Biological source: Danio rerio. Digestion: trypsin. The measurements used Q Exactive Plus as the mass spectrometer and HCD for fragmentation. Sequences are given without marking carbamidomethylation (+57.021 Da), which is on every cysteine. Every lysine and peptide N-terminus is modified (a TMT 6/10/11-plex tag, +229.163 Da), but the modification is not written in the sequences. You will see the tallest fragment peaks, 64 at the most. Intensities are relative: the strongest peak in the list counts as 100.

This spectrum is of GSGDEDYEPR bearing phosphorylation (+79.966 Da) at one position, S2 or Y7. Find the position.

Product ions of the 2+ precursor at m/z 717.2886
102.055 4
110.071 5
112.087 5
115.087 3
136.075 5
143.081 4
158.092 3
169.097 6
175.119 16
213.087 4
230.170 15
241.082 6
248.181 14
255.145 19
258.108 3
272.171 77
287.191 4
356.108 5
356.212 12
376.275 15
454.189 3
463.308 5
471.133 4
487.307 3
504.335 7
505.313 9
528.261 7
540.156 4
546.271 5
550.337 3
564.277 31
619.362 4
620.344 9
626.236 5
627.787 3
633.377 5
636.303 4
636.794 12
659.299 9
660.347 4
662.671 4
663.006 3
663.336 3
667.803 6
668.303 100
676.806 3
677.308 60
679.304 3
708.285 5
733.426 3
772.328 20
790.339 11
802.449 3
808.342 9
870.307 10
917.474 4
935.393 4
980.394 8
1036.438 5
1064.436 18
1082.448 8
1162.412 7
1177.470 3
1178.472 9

Placement on S2 fits y4+ at 564.277, y6+ at 808.342 and y8+ at 980.394; placement on Y7 does not. S2 is the modified position, so the peptide reads GS[Phospho]GDEDYEPR.

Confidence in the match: probable, 90%
Matched peaks: immonium E 102.055 | immonium R-NH3 112.087 | immonium Y 136.075 | y1-NH3+ 158.092 | y1+ 175.119 | tag ion 230.170 | y2-NH3+ 255.145 | y2+ 272.171 | b1+ 287.191 | b2-H3PO4+ 356.212 | b2+ 454.189 | b4-H3PO4+ 528.261 | y4-H2O+ 546.271 | y4+ 564.277 | b4+ 626.236 | parent-H3PO4++ 668.303 | y5+ 679.304 | parent-H2O++ 708.285 | b6-H3PO4+ 772.328 | y6-H2O+ 790.339 | y6+ 808.342 | b6+ 870.307 | b7-H3PO4+ 935.393 | y8+ 980.394 | b8-H3PO4+ 1064.436 | b8+ 1162.412